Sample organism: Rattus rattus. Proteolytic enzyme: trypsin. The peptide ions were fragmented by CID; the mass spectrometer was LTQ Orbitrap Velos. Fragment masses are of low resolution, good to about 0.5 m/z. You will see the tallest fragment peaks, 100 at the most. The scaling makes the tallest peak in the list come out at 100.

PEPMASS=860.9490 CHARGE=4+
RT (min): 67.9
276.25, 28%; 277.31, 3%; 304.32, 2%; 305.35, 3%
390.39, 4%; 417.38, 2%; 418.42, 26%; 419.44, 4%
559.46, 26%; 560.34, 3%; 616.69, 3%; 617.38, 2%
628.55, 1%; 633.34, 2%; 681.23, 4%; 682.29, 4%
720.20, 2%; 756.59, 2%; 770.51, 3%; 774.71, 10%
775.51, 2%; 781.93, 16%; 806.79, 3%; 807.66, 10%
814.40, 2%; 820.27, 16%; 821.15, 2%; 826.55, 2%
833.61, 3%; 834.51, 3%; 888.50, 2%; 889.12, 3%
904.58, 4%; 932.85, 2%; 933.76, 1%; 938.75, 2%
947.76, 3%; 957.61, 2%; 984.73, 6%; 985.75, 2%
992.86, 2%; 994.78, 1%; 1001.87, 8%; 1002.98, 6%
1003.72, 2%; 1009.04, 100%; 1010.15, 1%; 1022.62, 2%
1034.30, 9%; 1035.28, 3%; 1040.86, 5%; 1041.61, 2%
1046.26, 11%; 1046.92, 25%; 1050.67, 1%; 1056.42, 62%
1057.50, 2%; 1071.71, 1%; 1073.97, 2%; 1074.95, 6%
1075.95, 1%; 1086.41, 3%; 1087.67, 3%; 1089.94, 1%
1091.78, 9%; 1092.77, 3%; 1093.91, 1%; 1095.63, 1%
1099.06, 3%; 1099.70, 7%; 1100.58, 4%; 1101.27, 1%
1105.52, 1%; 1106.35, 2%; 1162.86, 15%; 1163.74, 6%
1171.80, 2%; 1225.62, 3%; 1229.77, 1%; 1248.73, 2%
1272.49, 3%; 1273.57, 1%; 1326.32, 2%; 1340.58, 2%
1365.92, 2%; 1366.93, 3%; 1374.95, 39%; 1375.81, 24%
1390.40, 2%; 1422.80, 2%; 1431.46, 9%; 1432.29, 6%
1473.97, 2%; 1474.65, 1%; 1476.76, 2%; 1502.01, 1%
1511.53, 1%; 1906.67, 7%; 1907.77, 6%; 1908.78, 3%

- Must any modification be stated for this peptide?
  Yes, the peptide carries an iTRAQ 8-plex tag on the N-terminus.

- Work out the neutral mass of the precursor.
  From (m/z − 1.00728) × 4 we get 3439.767 Da.

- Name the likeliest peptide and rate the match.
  {"(+304.21)-LPLQLDDAIRPEVEGEEDGRATVNQDTR": "high"}

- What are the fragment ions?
  y2 at 276.25, a1 at 390.39, y7^2 at 417.38, b1 at 418.42, b1 13C at 419.44, y10^2 at 559.46, y5 at 633.34, y14^2 at 774.71, y8 at 904.58, b14^2 at 947.76, b6 at 984.73, b6 13C at 985.75, y18^2 at 1001.87, b16^2 at 1040.86, b18^2 or y21-H2O^2 at 1162.86

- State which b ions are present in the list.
  b1, b6, b14 and b16.

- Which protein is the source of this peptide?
  Aspartate--tRNA ligase, cytoplasmic (Dars1, P15178, Rattus norvegicus), residues 152 to 179.

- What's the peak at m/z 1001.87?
  m/z 1001.87 = y18^2; the last 18 residues (PEVEGEEDGRATVNQDTR), charge 2+.